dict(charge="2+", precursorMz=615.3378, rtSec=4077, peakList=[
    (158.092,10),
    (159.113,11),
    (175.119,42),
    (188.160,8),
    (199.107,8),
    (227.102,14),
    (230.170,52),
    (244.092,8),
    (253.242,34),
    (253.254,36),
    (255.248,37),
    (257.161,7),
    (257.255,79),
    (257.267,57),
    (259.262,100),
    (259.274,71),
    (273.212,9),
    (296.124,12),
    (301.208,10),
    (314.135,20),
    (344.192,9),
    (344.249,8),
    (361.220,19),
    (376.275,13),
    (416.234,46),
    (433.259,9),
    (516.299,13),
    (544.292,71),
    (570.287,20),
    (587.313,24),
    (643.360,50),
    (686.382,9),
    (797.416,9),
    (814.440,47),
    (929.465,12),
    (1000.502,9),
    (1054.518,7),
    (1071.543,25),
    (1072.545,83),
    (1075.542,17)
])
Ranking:
* (tmt)-ADQVPESVR 99%
Molecular formula: C49[13C]4H89N14[15N]O18
Calculated mass: 1228.6615 Da
Error: -0.3 ppm
Matched intensity: 44%
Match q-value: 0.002
Organism: Mytilus galloprovincialis
Observed mass: 1228.661 Da
Specificity: one end was not made by the enzyme
What each peak is: y1 (175.119), y3 (361.220), y5 (587.313), y6 (686.382), y7 (814.440), y8 (929.465), b1 (301.208), b2 (416.234), b3 (544.292), b4 (643.360), y1-NH3 (158.092), y2-NH3 (257.161), y3-NH3 (344.192), y5-NH3 (570.287), y7-NH3 (797.416), a1 (273.212), a3 (516.299), int(PES-H2O) (296.124), int(PES) (314.135), tag ion (230.170)

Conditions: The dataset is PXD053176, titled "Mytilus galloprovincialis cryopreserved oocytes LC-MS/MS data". The sample is from Mytilus galloprovincialis. Sample details: material: oocytes; multiplexed conditions: seawater control, DMSO 1.5 M, ethylene glycol 1.5 M, each cryoprotectant with flash freezing or monitored slow freezing; fraction: 2. Peptides were generated by digestion with trypsin. MS/MS acquired on LTQ Orbitrap Elite.